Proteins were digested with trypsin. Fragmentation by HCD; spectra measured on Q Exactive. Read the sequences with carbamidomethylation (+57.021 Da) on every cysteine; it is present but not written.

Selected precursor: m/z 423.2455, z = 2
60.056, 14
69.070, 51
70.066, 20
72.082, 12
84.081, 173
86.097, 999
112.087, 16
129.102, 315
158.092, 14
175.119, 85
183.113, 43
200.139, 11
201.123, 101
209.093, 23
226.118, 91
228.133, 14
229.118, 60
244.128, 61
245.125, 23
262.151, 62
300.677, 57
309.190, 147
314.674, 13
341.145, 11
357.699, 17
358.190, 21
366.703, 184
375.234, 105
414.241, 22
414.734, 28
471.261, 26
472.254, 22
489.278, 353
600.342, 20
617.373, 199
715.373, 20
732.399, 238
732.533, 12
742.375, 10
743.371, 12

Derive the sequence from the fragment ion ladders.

Precursor m/z 423.2455, charge 2+, neutral mass 844.476 Da.

In the y series, reading runs from the C-terminus and begins at water plus a proton (19.018):
y1 175.119: +156.101 = R
y2 262.151: +87.032 = S
y3 375.234: +113.083 = L/I
y4 489.278: +114.044 = N
y5 617.373: +128.095 = K
y6 732.399: +115.026 = D
From the last y ion to the intact peptide (MH+): 113.08 = L/I

Stepping through the b ions from the N-terminus, beginning from a proton (1.007):
b2 229.118: +228.111 = a gap that could be D + L/I, or E + V, or M + P
b4 471.261: +242.143 = a gap that could be E + L/I, or K + N
End of the b ladder to MH+ - H2O: 356.21 = a gap (residues unknown)

matched_peptide = IDKNLSR; calculated_mass = 844.477 Da. These steps cannot tell L from I.

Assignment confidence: 99%
Identified fragments: 84.081 imm(K-17), 86.097 imm(L/I), 112.087 imm(R-17), 158.092 y1-17, 175.119 y1, 200.139 NL-28 internal, 201.123 a2, 228.133 NL internal, 229.118 b2, 244.128 DK internal, 245.125 y2-17, 262.151 y2, 300.677 y5-17^2+, 309.190 y5^2+, 357.699 y6-18^2+, 358.190 y6-17^2+, 366.703 y6^2+, 375.234 y3, 414.241 prec-18^2+, 414.734 prec-17^2+, 471.261 b4, 472.254 y4-17, 489.278 y4, 600.342 y5-17, 617.373 y5, 715.373 y6-17, 732.399 y6